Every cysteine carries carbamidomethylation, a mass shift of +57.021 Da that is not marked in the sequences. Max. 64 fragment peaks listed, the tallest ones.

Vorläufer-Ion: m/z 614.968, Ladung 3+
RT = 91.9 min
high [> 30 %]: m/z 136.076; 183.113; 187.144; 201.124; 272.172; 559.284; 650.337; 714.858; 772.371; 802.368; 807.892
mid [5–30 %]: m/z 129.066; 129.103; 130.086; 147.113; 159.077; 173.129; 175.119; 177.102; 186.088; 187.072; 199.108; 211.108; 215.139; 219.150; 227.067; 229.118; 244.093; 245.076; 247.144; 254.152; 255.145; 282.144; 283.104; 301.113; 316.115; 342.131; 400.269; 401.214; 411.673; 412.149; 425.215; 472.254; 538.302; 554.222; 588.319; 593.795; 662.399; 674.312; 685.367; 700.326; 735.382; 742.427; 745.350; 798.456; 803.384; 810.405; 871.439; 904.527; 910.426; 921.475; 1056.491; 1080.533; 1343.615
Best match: EVADELRDIGADSAEPR, near certain, 99%
Modifications: none | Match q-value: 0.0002 | From protein: ABC transporter domain-containing protein (abcf-1, Q19554) | Taxon: Caenorhabditis elegans | Precursor neutral mass: 1841.882 Da | Order taken from the database: E1-V2, R7-I9
Fragment annotation:
  175.119 y1
  272.172 y2
  401.214 y3
  472.254 y4
  559.284 y5
  674.312 y6
  745.350 y7
  802.368 y8
  593.795 y11++
  650.337 y12++
  714.858 y13++
  772.371 y14++
  807.892 y15++
  229.118 b2
  255.145 y2-NH3
  211.108 b2-H2O
  282.144 b3-H2O
  910.426 b8-H2O
  1080.533 b10-H2O
  201.124 a2
  129.066 internal GA
  159.077 internal SA
  187.072 internal AD
  227.067 internal DE-H2O
  244.093 internal GAD
  245.076 internal DE
  316.115 internal ADE

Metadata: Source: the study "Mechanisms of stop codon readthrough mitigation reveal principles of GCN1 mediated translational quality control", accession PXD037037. Organisms in this study: Caenorhabditis elegans and Homo sapiens. The peptides result from digestion with trypsin. Spectra were acquired by HCD fragmentation; the instrument was Q Exactive HF.